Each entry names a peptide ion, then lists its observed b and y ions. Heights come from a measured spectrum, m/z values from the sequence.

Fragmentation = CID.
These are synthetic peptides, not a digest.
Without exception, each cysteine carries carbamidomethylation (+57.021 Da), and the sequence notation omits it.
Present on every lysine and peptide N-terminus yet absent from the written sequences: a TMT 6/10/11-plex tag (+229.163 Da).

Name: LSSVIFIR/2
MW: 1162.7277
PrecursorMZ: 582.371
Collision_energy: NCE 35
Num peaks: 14
175.119 190 y1
288.203 40 y2
343.254 290 b1
430.286 150 b2
435.271 60 y3
517.318 110 b3
548.355 70 y4
616.387 490 b4
647.424 60 y5
729.471 999 b5
734.456 170 y6
821.488 749 y7
876.539 969 b6
989.623 440 b7

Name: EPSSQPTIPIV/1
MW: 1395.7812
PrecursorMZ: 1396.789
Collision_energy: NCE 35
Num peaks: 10
543.298 20 b3
630.330 60 b4
639.408 20 y6
758.388 500 b5
855.441 30 b6
956.489 240 b7
1038.583 50 y10
1069.573 999 b8
1166.625 10 b9
1279.710 60 b10

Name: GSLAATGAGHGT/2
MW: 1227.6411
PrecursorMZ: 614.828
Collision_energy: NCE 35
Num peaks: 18
314.146 60 y3
336.159 80 y8(2+)
371.167 50 y4
374.224 20 b2
442.204 30 y5
487.308 30 b3
499.226 60 y6
526.788 889 b10(2+)
555.299 999 b11(2+)
558.345 80 b4
600.274 60 y7
629.382 100 b5
671.311 20 y8
730.430 110 b6
742.348 20 y9
787.451 80 b7
858.488 260 b8
915.510 450 b9

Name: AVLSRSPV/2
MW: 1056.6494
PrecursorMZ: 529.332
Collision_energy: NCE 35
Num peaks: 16
215.139 190 y2
273.156 60 y5(2+)
301.207 190 b1
302.171 90 y3
378.750 999 b5(2+)
400.276 220 b2
422.266 430 b6(2+)
458.272 30 y4
470.793 270 b7(2+)
513.360 210 b3
545.304 70 y5
600.392 130 b4
658.388 200 y6
756.493 70 b5
757.457 270 y7
843.525 20 b6

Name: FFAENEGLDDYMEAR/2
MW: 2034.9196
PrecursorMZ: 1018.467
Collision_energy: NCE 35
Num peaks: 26
375.199 10 y3
377.239 180 b1
506.239 40 y4
524.307 230 b2
595.344 200 b3
669.302 999 y5
724.387 360 b4
784.329 659 y6
830.351 20 y14(2+)
838.430 190 b5
899.356 110 y7
967.472 579 b6
1024.494 90 b7
1069.462 410 y9
1137.578 120 b8
1198.505 100 y10
1252.605 569 b9
1312.547 290 y11
1367.632 759 b10
1441.590 110 y12
1512.627 190 y13
1530.695 80 b11
1659.696 200 y14
1661.735 70 b12
1790.778 140 b13
1861.815 60 b14